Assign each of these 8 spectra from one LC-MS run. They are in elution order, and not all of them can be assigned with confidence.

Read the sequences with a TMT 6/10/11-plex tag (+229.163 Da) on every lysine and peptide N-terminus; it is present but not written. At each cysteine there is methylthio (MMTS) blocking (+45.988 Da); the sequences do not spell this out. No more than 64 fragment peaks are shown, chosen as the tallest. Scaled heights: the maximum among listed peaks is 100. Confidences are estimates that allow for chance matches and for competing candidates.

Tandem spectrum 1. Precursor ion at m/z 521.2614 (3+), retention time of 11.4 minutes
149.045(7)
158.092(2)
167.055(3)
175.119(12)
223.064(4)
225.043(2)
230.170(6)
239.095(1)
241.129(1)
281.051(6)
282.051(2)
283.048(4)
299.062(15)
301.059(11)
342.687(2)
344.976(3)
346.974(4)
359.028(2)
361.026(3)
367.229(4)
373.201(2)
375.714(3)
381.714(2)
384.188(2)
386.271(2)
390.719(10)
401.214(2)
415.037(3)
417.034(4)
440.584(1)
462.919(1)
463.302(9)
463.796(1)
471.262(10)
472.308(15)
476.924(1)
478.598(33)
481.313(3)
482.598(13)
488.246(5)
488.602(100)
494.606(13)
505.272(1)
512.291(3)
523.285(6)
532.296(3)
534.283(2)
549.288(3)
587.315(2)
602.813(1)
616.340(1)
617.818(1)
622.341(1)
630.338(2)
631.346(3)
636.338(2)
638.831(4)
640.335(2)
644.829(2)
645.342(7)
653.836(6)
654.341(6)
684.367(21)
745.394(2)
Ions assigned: 175.119 = y1 +R; 401.214 = y3 +PE; 488.246 = y4 +S; 587.315 = y5 +V; 684.367 = y6 +P; 342.687 = y6(2+); 471.262 = y8(2+) +TR; 367.229 = b1 +H; 158.092 = y1-NH3; 384.188 = y3-NH3; 549.288 = y10-H3PO4(2+); 523.285 = b3-H3PO4; 390.719 = b5-H3PO4(2+); 532.296 = b8-H3PO4(2+); 645.342 = b10-H3PO4(2+); 488.602 = prec-H3PO4(3+); 230.170 = intact tag
Rank 1: HSS[Phospho]TRPVSPER
Posterior probability: 0.60
Other possibilities: HS[Phospho]STRPVSPER 0.30
These differ only in where the modification sits.

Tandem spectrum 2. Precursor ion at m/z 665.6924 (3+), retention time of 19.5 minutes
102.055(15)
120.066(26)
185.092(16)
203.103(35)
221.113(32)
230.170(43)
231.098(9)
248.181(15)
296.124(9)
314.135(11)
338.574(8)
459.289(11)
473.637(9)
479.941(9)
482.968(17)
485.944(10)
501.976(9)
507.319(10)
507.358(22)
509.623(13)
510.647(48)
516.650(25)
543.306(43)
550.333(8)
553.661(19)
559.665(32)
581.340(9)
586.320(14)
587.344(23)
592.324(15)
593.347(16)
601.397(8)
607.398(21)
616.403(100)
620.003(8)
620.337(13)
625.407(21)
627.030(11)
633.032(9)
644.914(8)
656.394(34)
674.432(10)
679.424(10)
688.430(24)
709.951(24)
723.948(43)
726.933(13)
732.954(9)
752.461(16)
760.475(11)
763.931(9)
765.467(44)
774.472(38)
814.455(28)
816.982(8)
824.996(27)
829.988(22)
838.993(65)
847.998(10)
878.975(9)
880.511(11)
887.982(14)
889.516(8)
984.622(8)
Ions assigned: 120.066 = y1 +T; 221.113 = y2 +T; 887.982 = b10(2+); 102.055 = y1-H2O; 203.103 = y2-H2O; 507.358 = b3-H3PO4(2+); 601.397 = b5-H3PO4(2+); 644.914 = b6-H3PO4(2+); 688.430 = b7-H3PO4(2+); 723.948 = b8-H3PO4(2+); 763.931 = b8-H2O(2+); 774.472 = b9-H3PO4(2+); 814.455 = b9-H2O(2+); 838.993 = b10-H3PO4(2+); 878.975 = b10-H2O(2+); 889.516 = b11-H3PO4(2+); 633.032 = prec-H3PO4(3+); 230.170 = intact tag
Rank 1: KKS[Phospho]TSSSATETT
Posterior probability: 0.85
Other possibilities: KKSTS[Phospho]SSATETT 0.10
These differ only in where the modification sits.

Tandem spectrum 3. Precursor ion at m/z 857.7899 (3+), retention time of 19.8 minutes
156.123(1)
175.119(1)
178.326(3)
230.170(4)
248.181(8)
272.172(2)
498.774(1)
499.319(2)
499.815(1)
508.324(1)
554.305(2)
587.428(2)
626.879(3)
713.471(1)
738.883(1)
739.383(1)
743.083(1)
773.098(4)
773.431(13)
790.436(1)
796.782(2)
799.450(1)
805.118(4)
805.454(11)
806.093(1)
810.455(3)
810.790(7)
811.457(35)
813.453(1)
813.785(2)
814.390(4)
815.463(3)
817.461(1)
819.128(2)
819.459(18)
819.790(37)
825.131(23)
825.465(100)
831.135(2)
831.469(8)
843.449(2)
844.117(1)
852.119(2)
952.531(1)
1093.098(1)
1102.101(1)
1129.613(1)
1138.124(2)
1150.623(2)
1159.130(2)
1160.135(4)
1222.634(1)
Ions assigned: 175.119 = y1 +R; 272.172 = y2 +P; 554.305 = y5 +PGQ; 738.883 = y14(2+); 587.428 = b1 +K; 790.436 = y7-NH3; 843.449 = y16-H2O(2+); 713.471 = b3-H3PO4; 499.319 = b6-H3PO4(2+); 626.879 = b9-H3PO4(2+); 825.131 = prec-H3PO4(3+); 852.119 = prec-NH3(3+); 230.170 = intact tag; 739.383 = y14(2+) 13C
Rank 1: KGS[Phospho]GARPASPESTPRPGQPR
Posterior probability: 0.55
Other possibilities: KGSGARPAS[Phospho]PESTPRPGQPR 0.30
These differ only in where the modification sits.

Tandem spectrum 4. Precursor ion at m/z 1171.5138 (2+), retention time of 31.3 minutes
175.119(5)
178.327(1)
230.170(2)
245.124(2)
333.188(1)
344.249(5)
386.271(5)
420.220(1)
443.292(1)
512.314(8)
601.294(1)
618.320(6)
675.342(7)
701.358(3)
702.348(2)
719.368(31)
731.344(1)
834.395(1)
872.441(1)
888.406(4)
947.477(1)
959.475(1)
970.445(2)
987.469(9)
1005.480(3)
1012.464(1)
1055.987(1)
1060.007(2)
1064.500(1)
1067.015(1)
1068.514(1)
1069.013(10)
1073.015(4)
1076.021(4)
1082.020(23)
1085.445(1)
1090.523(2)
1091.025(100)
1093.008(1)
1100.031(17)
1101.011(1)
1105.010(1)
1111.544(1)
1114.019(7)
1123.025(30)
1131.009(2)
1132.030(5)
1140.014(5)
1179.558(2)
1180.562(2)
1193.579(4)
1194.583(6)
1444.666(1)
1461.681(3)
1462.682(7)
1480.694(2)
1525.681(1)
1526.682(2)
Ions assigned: 175.119 = y1 +R; 333.188 = y3 +AS; 420.220 = y4 +S; 618.320 = y6 +PT; 719.368 = y7 +T; 834.395 = y8 +D; 947.477 = y9 +L; 386.271 = b1 +R; 443.292 = b2 +G; 1085.445 = b8; 245.124 = y2-NH3; 601.294 = y6-NH3; 701.358 = y7-H2O; 702.348 = y7-NH3; 1193.579 = y11-CH4SO; 512.314 = b3-H3PO4; 872.441 = b7-H3PO4; 987.469 = b8-H3PO4; 1525.681 = b12-H3PO4; 230.170 = intact tag; 1194.583 = y11-CH4SO 13C; 1526.682 = b12-H3PO4 13C
Rank 1: RGS[Phospho]GSSEDM[Oxidation]YLDTPTSASR
Posterior probability: 0.75
Other possibilities: RGSGSS[Phospho]EDM[Oxidation]YLDTPTSASR 0.15; RGSGS[Phospho]SEDM[Oxidation]YLDTPTSASR 0.10
These differ only in where the modification sits.

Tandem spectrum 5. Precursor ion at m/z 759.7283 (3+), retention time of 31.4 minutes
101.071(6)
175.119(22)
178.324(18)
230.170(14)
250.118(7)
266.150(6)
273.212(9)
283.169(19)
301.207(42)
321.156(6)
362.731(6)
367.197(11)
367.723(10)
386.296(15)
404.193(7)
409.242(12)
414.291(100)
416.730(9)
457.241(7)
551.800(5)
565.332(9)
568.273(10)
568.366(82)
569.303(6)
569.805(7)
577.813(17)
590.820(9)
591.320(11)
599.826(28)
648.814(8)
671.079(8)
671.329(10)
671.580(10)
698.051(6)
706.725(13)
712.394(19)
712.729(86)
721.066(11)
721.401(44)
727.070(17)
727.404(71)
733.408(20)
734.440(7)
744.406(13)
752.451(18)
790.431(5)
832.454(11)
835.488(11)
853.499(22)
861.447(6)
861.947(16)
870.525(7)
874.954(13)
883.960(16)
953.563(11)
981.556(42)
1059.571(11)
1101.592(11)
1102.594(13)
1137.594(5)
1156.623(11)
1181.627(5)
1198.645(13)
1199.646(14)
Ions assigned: 175.119 = y1 +R; 565.332 = y4 +PHR; 283.169 = y4(2+); 648.814 = y11(2+); 301.207 = b1 +A; 414.291 = b2 +L; 568.366 = b4 +PG; 752.451 = b6 +PS; 853.499 = b7 +T; 981.556 = b8 +Q; 832.454 = y7-H3PO4; 416.730 = y7-H3PO4(2+); 1101.592 = y10-H3PO4; 1198.645 = y11-H3PO4; 599.826 = y11-H3PO4(2+); 734.440 = b6-H2O; 835.488 = b7-H2O; 273.212 = a1; 386.296 = a2; 953.563 = a8; 727.070 = prec-H3PO4(3+); 266.150 = PPA internal; 367.197 = PPAT internal; 568.273 = PGPSTQ internal; 101.071 = imm. Q; 230.170 = intact tag; 1102.594 = y10-H3PO4 13C; 1199.646 = y11-H3PO4 13C
Rank 1: ALPGPSTQPPATPTS[Phospho]PHRR
Posterior probability: 0.80
Other possibilities: ALPGPSTQPPATPT[Phospho]SPHRR 0.15
These differ only in where the modification sits.

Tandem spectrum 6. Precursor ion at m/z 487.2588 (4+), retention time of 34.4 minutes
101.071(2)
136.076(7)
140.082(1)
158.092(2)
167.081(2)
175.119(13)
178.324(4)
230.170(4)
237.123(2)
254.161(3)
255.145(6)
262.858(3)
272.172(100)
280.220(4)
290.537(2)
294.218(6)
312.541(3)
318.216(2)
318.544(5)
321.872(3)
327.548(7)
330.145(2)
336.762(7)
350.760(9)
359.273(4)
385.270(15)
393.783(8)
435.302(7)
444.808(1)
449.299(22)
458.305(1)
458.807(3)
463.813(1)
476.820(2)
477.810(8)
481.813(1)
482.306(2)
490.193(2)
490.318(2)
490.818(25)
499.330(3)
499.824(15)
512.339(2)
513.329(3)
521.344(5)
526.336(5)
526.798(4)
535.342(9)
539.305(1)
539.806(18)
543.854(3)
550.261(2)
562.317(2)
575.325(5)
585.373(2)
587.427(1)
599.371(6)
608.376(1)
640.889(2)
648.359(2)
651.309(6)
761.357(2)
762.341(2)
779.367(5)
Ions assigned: 175.119 = y1 +R; 272.172 = y2 +P; 550.261 = y4 +YD; 651.309 = y5 +T; 779.367 = y6 +Q; 587.427 = b1 +K; 294.218 = b1(2+); 350.760 = b2(2+) +I; 648.359 = b7(2+); 158.092 = y1-NH3; 254.161 = y2-H2O; 255.145 = y2-NH3; 761.357 = y6-H2O; 762.341 = y6-NH3; 385.270 = b3-H3PO4(2+); 449.299 = b4-H3PO4(2+); 499.824 = b5-H3PO4(2+); 539.806 = b5-H2O(2+); 535.342 = b6-H3PO4(2+); 575.325 = b6-H2O(2+); 599.371 = b7-H3PO4(2+); 101.071 = imm. Q; 136.076 = imm. Y; 230.170 = intact tag
Rank 1: KIS[Phospho]QTAQTYDPR
Posterior probability: 0.95
Other possibilities: none

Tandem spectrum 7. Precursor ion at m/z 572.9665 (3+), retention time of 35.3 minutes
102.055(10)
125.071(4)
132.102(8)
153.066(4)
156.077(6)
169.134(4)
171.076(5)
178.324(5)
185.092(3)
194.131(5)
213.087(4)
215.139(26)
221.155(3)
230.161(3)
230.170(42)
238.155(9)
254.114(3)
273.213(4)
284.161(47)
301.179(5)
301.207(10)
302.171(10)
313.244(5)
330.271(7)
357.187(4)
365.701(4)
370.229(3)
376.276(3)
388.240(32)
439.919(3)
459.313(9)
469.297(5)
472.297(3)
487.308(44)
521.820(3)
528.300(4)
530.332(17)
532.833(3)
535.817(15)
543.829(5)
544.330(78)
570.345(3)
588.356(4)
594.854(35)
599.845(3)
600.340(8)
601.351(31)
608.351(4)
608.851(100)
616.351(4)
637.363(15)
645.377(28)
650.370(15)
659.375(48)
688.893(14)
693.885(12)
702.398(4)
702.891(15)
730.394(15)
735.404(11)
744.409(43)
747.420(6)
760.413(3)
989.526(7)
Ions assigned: 132.102 = y1 +L; 301.207 = b1 +A; 388.240 = b2 +S; 487.308 = b3 +V; 601.351 = b4 +N; 730.394 = b5 +E; 544.330 = b6(2+) +K; 608.851 = b7(2+) +E; 659.375 = b8(2+) +T; 702.891 = b9(2+) +S; 215.139 = y2-H3PO4; 302.171 = y3-H3PO4; 370.229 = b2-H2O; 469.297 = b3-H2O; 535.817 = b6-NH3(2+); 599.845 = b7-H2O(2+); 600.340 = b7-NH3(2+); 650.370 = b8-H2O(2+); 693.885 = b9-H2O(2+); 744.409 = b10-H3PO4(2+); 273.213 = a1; 459.313 = a3; 702.398 = a5; 570.345 = KET-H2O internal; 588.356 = KET internal; 616.351 = EKE internal; 102.055 = imm. E; 230.170 = intact tag
Rank 1: ASVNEKETST[Phospho]L
Posterior probability: 0.60
Other possibilities: ASVNEKETS[Phospho]TL 0.25; ASVNEKET[Phospho]STL 0.10
These differ only in where the modification sits.

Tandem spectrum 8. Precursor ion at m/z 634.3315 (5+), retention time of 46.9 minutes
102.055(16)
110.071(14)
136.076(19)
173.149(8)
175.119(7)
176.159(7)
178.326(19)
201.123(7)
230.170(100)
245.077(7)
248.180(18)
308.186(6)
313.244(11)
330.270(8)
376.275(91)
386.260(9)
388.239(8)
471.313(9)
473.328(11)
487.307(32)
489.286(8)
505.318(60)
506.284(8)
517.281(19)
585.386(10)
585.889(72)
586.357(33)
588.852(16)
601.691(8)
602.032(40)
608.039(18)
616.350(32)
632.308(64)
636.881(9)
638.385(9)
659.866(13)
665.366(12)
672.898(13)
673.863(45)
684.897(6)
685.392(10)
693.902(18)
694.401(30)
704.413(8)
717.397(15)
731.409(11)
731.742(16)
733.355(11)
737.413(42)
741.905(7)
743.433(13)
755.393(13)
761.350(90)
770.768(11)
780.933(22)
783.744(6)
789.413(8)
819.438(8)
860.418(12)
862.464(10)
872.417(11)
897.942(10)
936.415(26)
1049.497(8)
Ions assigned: 376.275 = y1 +K; 505.318 = y2 +E; 704.413 = y4 +AQ; 819.438 = y5 +D; 588.852 = y6(2+) +K; 638.385 = y7(2+) +V; 388.239 = b2 +GT; 517.281 = b3 +E; 632.308 = b4 +D; 761.350 = b5 +E; 860.418 = b6 +V; 673.863 = b8(2+) +EK; 755.393 = b9(2+) +Y; 487.307 = y2-H2O; 616.350 = y3-NH3; 308.186 = y3-H2O(2+); 672.898 = y8-H3PO4(2+); 737.413 = y9-H3PO4(2+); 780.933 = y10-H3PO4(2+); 862.464 = y11-H3PO4(2+); 897.942 = b12-H3PO4(2+); 489.286 = a3; 733.355 = a5; 245.077 = ED internal; 102.055 = imm. E; 136.076 = imm. Y; 230.170 = intact tag
Rank 1: GTEDEVEKYSES[Phospho]VKDAQEK
Posterior probability: 0.95
Other possibilities: none

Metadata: The sample is from Mus musculus. Conditions of this sample: strain: C57BL/6J; material: quadriceps muscle; extract: TiO2 phosphopeptide enrichment (acetyl-lysine flow-through); sex: male; mixed groups: young, aged, aged + Corylin, pooled reference. Enzyme: trypsin. The mass spectrometer was Orbitrap Fusion Lumos.